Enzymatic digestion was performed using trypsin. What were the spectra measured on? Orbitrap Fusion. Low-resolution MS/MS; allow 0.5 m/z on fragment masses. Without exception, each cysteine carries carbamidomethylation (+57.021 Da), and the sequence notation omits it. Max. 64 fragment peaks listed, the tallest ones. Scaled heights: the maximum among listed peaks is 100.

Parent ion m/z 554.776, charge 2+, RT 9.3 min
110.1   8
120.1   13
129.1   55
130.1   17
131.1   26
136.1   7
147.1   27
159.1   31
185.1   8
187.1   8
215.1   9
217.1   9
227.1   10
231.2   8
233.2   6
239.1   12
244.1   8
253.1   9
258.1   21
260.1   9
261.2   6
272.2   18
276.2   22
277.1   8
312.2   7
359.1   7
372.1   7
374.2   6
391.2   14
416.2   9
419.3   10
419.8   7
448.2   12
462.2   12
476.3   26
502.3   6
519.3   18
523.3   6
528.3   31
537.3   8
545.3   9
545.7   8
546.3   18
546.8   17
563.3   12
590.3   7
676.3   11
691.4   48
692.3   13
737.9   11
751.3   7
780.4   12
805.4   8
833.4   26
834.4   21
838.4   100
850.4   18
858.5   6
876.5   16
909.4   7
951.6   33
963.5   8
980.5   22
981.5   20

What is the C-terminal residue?
K = lysine.

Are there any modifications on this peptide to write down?
No, there is none to report.

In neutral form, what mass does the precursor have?
Result 1107.537 Da; calc: (m/z − 1.00728) × 2.

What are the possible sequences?
KFNEQWEK
Assignment confidence: secure, 99%

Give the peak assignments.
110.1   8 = n/a
120.1   13 = F immonium
129.1   55 = y1-H2O
130.1   17 = n/a
131.1   26 = n/a
136.1   7 = n/a
147.1   27 = y1
159.1   31 = W immonium
185.1   8 = n/a
187.1   8 = n/a
215.1   9 = n/a
217.1   9 = n/a
227.1   10 = n/a
231.2   8 = n/a
233.2   6 = n/a
239.1   12 = n/a
244.1   8 = n/a
253.1   9 = n/a
258.1   21 = b2-H2O or y2-H2O
260.1   9 = n/a
261.2   6 = n/a
272.2   18 = n/a
276.2   22 = y2 or b2
277.1   8 = n/a
312.2   7 = n/a
359.1   7 = n/a
372.1   7 = b3-H2O
374.2   6 = n/a
391.2   14 = n/a
416.2   9 = n/a
419.3   10 = n/a
419.8   7 = n/a
448.2   12 = n/a
462.2   12 = y3
476.3   26 = n/a
502.3   6 = b4-NH3
519.3   18 = b4
523.3   6 = n/a
528.3   31 = n/a
537.3   8 = n/a
545.3   9 = n/a
545.7   8 = parent-H2O(2+)
546.3   18 = n/a
546.8   17 = n/a
563.3   12 = n/a
590.3   7 = y4
676.3   11 = n/a
691.4   48 = n/a
692.3   13 = n/a
737.9   11 = n/a
751.3   7 = n/a
780.4   12 = n/a
805.4   8 = a6
833.4   26 = y6 or b6
834.4   21 = n/a
838.4   100 = n/a
850.4   18 = n/a
858.5   6 = n/a
876.5   16 = n/a
909.4   7 = n/a
951.6   33 = n/a
963.5   8 = y7-NH3
980.5   22 = y7
981.5   20 = n/a

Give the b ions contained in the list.
b4.

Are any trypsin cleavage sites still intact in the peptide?
1, located after K1.

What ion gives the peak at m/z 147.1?
The peak at m/z 147.1 comes from y1, that is, the last residue (K), charge 1+.